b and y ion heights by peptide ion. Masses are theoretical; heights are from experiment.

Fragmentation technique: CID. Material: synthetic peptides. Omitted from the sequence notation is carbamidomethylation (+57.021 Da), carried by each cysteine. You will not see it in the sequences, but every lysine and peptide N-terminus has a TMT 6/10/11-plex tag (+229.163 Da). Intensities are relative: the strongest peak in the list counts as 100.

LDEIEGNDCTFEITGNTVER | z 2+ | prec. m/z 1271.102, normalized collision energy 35
458.281 56 b2+
504.278 4 y4+
587.324 41 b3+
618.321 2 y5+
675.342 14 y6+
700.408 25 b4+
776.390 30 y7+
828.370 2 y14++
829.450 62 b5+
886.472 13 b6+
889.474 41 y8+
1000.515 19 b7+
1018.516 22 y9+
1042.465 2 y18++
1099.979 3 y19++
1115.542 100 b8+
1165.585 14 y10+
1275.572 2 b9+
1376.620 8 b10+
1426.663 88 y12+
1523.689 14 b11+
1541.690 13 y13+
1652.731 29 b12+
1655.733 8 y14+
1712.754 67 y15+
1765.815 21 b13+
1841.797 16 y16+
1866.863 6 b14+
1923.884 3 b15+
1954.881 13 y17+

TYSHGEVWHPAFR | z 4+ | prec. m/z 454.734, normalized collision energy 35
175.119 4 y1+
245.642 85 y4++
304.833 2 y7+++
314.172 5 y5++
322.187 12 y2+
331.218 3 b1+
347.847 2 y8+++
359.690 18 b4++
366.854 2 y9+++
388.200 7 b5++
393.224 24 y3+
407.211 3 y6++
412.540 12 y10+++
441.551 14 y11+++
442.886 57 b9+++
475.237 2 b10+++
490.277 100 y4+
494.281 7 b2+
495.906 5 y12+++
498.916 4 b11+++
502.256 13 b7++
521.267 8 y8++
547.939 4 b12+++
549.778 51 y9++
581.313 29 b3+
595.296 15 b8++
618.307 4 y10++
627.336 7 y5+
663.825 60 b9++
718.372 2 b4+
813.415 2 y6+
904.436 1 b6+
1003.505 2 b7+
1189.584 5 b8+

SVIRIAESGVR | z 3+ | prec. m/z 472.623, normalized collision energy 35
175.119 18 y1+
274.187 3 y2+
317.202 3 b1+
331.209 4 y3+
343.232 41 b4++
366.206 2 y7++
399.774 6 b5++
416.271 25 b2+
418.241 49 y4+
435.292 12 b6++
444.257 14 y8++
499.813 32 b7++
500.799 24 y9++
529.355 26 b3+
543.329 9 b8++
547.283 26 y5+
550.333 6 y10++
571.840 100 b9++
618.321 24 y6+
621.374 84 b10++
731.405 24 y7+
1142.673 4 b9+

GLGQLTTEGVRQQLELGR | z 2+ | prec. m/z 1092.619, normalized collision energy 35
345.224 16 y3+
400.276 7 b2+
457.297 6 b3+
474.267 6 y4+
578.333 3 y10++
585.356 21 b4+
587.351 6 y5+
671.388 27 b11++
698.440 21 b5+
715.410 6 y6+
799.488 17 b6+
800.444 7 y14++
843.468 14 y7+
855.989 13 b14++
864.474 10 y15++
892.984 7 y16++
900.535 9 b7+
920.510 30 b15++
949.526 20 y17++
977.052 20 b16++
999.569 19 y8+
1005.563 26 b17++
1029.578 100 b8+
1155.659 47 y10+
1185.668 11 b10+
1284.702 4 y11+
1341.769 14 b11+
1385.750 3 y12+
1469.827 14 b12+
1486.797 3 y13+
1597.886 4 b13+
1599.881 3 y14+
1710.970 4 b14+
1840.013 33 b15+
1898.045 4 y17+
1953.097 3 b16+

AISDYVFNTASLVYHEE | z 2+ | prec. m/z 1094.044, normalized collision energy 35
414.291 26 b2+
501.323 4 b3+
577.225 26 y4+
616.350 43 b4+
676.294 12 y5+
779.414 21 b5+
786.372 2 y13++
789.378 7 y6+
876.410 15 y7+
878.482 47 b6+
887.402 3 y15++
943.944 1 y16++
947.447 16 y8+
955.996 36 b15++
1020.517 100 b16++
1025.551 30 b7+
1048.495 11 y9+
1139.593 18 b8+
1162.537 9 y10+
1240.641 15 b9+
1309.606 12 y11+
1311.678 23 b10+
1398.710 14 b11+
1408.674 5 y12+
1511.794 13 b12+
1571.738 20 y13+
1610.863 57 b13+
1686.765 1 y14+
1773.926 36 b14+
1886.881 3 y16+